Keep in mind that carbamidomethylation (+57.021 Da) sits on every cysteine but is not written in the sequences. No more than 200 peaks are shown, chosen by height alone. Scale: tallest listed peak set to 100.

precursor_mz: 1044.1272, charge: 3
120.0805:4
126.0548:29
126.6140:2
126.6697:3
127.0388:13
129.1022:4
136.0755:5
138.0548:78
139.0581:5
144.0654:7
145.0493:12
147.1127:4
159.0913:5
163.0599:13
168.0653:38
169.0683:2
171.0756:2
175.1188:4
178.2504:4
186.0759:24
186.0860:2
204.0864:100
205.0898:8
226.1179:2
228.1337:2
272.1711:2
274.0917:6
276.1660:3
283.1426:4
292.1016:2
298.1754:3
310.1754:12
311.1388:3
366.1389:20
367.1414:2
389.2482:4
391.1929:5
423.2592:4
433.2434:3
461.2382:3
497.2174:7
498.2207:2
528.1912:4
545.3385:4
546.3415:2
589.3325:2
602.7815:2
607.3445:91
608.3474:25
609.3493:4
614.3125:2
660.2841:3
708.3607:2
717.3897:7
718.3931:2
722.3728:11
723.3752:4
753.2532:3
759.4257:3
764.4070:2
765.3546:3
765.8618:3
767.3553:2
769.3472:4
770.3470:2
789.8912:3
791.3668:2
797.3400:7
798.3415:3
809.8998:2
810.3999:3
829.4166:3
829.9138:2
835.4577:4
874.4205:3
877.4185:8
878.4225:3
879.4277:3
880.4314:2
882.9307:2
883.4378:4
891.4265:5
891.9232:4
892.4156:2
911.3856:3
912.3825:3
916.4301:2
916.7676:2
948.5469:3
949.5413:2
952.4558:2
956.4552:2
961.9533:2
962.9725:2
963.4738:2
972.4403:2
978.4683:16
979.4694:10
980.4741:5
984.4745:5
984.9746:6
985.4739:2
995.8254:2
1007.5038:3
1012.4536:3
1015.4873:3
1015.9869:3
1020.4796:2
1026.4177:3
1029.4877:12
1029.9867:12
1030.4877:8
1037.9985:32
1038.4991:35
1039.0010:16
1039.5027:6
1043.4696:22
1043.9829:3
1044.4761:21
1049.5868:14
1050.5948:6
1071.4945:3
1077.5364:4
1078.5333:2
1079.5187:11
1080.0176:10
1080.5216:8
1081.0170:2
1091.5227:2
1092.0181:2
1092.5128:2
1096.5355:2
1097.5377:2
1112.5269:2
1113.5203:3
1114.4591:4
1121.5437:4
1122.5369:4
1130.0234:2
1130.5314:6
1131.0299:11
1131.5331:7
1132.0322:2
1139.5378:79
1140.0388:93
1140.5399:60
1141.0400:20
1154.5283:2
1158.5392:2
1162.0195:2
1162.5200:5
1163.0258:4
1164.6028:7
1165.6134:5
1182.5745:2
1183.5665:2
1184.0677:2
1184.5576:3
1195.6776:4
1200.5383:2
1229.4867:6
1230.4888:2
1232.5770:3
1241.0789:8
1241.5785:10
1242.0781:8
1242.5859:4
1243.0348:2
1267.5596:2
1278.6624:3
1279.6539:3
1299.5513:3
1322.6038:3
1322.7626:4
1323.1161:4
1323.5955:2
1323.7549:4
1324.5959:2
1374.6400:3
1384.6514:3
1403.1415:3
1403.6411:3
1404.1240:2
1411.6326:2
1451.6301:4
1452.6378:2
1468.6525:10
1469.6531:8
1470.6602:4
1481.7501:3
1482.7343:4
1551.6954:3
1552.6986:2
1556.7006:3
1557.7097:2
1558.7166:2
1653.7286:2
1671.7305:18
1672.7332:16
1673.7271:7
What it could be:
- YFWYHNDTLLDPSLYK carrying about 1054 Da of N-glycan of unsettled composition, taking the precursor as the M+1 isotope peak (fairly high)
Precursor neutral mass: 3129.360 Da
Explained peaks: 147.1127: y1 | 310.1754: y2 | 423.2592: y3 | 607.3445: y5 | 722.3728: y6 | 835.4577: y7 | 948.5469: y8 | 1049.5868: y9 | 1164.6028: y10 | 1278.6624: y11 | 789.8912: y13^2 | 882.9307: y14^2 | 311.1388: b2 | 497.2174: b3 | 660.2841: b4 | 797.3400: b5 | 911.3856: b6 | 1026.4177: b7 | 1468.6525: b11 | 129.1022: y1-18 | 589.3325: y5-18 | 1451.6301: b11-17 | 283.1426: a2 | 769.3472: a5 | 138.0548: HexNAc fragment | 144.0654: HexNAc fragment | 168.0653: HexNAc-2H2O | 186.0759: HexNAc-H2O | 204.0864: HexNAc | 366.1389: HexHexNAc | 528.1912: Hex2HexNAc | 1037.9985: Y0^2 | 1139.5378: Y1^2 | 1241.0789: Y2^2 | 1403.1415: Y4^2 | 298.1754: int PSL | 461.2382: int PSLY | 120.0805: imm(F) | 136.0755: imm(Y) | 159.0913: imm(W) | 139.0581: HexNAc fragment M+1 | 169.0683: HexNAc-2H2O M+1 | 205.0898: HexNAc M+1 | 367.1414: HexHexNAc M+1 | 498.2207: b3 M+1 | 608.3474: y5 M+1 | 609.3493: y5 M+2 | 723.3752: y6 M+1 | 770.3470: a5 M+1 | 798.3415: b5 M+1 | 883.4378: y14^2 M+1 | 912.3825: b6 M+1 | 1038.4991: Y0^2 M+1 | 1039.0010: Y0^2 M+2 | 1039.5027: Y0^2 M+3 | 1050.5948: y9 M+1 | 1140.0388: Y1^2 M+1 | 1140.5399: Y1^2 M+2 | 1141.0400: Y1^2 M+3 | 1165.6134: y10 M+1 | 1241.5785: Y2^2 M+1 | 1242.0781: Y2^2 M+2 | 1242.5859: Y2^2 M+3 | 1403.6411: Y4^2 M+1 | 1452.6378: b11-17 M+1 | 1469.6531: b11 M+1 | 1470.6602: b11 M+2

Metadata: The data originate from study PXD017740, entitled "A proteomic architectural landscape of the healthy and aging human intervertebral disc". Organism of origin: Homo sapiens. Recorded for this sample: material: intervertebral disc; extract: 4M guanidine hydrochloride extract, tryptic peptides; fraction: high pH reversed-phase fraction 2. Cleaved with trypsin. Data were collected with HCD fragmentation on Orbitrap Fusion Lumos.